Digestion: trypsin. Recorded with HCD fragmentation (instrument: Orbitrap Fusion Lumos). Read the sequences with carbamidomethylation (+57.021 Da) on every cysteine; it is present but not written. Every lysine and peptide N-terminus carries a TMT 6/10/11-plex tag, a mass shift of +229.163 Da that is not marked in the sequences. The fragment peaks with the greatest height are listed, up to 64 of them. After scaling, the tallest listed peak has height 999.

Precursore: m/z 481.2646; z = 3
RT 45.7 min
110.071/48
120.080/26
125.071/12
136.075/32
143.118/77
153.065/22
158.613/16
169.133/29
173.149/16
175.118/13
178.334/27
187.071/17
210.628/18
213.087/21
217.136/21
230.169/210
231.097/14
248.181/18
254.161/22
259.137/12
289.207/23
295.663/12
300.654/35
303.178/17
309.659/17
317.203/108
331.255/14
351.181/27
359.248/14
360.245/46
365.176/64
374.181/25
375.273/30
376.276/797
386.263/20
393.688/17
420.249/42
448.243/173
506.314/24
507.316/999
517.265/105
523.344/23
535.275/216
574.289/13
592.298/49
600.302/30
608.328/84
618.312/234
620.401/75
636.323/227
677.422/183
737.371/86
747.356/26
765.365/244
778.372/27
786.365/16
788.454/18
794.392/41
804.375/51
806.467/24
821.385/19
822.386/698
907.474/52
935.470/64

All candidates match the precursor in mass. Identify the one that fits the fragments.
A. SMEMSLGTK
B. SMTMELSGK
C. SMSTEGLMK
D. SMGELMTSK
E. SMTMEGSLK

Select C (SMSTEGLMK).

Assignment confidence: near certain, 99%
Peaks accounted for: 187.071 = EG internal, 213.087 = TE-H2O internal, 230.169 = whole tag, 231.097 = TE internal, 254.161 = y2 2+, 289.207 = a1, 303.178 = y6 3+, 317.203 = b1, 359.248 = y1-NH3, 376.276 = y1, 420.249 = a2, 448.243 = b2, 507.316 = y2, 517.265 = b3-H2O, 535.275 = b3, 608.328 = a4, 618.312 = b4-H2O, 620.401 = y3, 636.323 = b4, 677.422 = y4, 737.371 = a5, 747.356 = b5-H2O, 765.365 = b5, 788.454 = y5-H2O, 794.392 = a6, 804.375 = b6-H2O, 806.467 = y5, 822.386 = b6, 907.474 = a7, 935.470 = b7